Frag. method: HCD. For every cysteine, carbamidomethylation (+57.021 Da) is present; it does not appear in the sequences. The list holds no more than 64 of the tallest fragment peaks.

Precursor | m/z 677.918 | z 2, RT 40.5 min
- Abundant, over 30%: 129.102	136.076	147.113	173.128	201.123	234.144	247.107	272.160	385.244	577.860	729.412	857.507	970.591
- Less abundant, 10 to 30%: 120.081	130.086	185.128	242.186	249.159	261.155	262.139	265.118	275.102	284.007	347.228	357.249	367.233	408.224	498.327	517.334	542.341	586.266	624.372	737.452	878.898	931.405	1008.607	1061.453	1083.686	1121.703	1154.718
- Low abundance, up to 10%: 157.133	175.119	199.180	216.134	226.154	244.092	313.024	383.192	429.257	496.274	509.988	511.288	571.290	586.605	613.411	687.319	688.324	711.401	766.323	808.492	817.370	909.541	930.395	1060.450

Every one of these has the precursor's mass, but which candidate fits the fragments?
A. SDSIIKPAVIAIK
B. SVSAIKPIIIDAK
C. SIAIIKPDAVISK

C; SIAIIKPDAVISK.

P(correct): 0.99
Fragment ions: y1+ at 147.113, y2+ at 234.144, y3+ at 347.228, y5+ at 517.334, y7+ at 729.412, y8+ at 857.507, y8++ at 429.257, y9+ at 970.591, y10++ at 542.341, y11+ at 1154.718, y11++ at 577.860, b2+ at 201.123, b3+ at 272.160, b4+ at 385.244, b5+ at 498.327, b9+ at 909.541, b10+ at 1008.607, y1-H2O+ at 129.102, y1-NH3+ at 130.086, y2-H2O+ at 216.134, y7-H2O+ at 711.401, b4-H2O+ at 367.233, a2+ at 173.128, a4+ at 357.249, IA-CO internal at 157.133, IA internal at 185.128, KP internal at 226.154, IK internal at 242.186, PDAV internal at 383.192, PDAVI internal at 496.274